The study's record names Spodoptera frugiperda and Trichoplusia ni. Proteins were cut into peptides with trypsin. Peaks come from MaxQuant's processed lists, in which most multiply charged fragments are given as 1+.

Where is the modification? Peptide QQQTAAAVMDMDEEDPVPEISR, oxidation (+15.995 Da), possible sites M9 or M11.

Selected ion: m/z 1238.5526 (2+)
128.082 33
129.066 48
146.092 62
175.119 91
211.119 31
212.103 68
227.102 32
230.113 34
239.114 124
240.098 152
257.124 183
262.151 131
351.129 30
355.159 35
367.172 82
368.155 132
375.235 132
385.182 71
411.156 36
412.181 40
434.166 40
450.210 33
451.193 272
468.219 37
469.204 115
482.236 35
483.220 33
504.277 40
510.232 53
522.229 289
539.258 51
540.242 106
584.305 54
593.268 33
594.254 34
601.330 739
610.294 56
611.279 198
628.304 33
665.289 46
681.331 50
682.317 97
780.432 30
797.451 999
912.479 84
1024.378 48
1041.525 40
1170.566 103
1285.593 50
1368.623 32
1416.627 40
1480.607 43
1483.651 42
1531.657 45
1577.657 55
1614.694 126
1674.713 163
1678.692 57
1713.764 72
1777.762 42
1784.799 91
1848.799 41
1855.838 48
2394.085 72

QQQTAAAVM[Oxidation]DMDEEDPVPEISR, modified at M9. Checked against y12 at 1416.627 and y13 at 1531.657: M9 fits, no fit for M11.

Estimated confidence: near certain, 99%
Interpreted peaks:
175.119	y1
212.103	int. QT-H2O
227.102	int. PE
230.113	int. QT
239.114	b2-H2O
240.098	b2-NH3
257.124	b2
262.151	y2
367.172	b3-H2O
368.155	b3-NH3
375.235	y3
385.182	b3
468.219	b4-H2O
469.204	b4-NH3
504.277	y4
539.258	b5-H2O
540.242	b5-NH3
584.305	y5-NH3
601.330	y5
610.294	b6-H2O
611.279	b6-NH3
628.304	b6
681.331	b7-H2O
682.317	b7-NH3
780.432	y7-NH3
797.451	y7
912.479	y8
1041.525	y9
1170.566	y10
1285.593	y11
1416.627	y12
1531.657	y13
1614.694	y14-CH4SO
1678.692	y14
1713.764	y15-CH4SO
1777.762	y15
1784.799	y16-CH4SO
1848.799	y16
1855.838	y17-CH4SO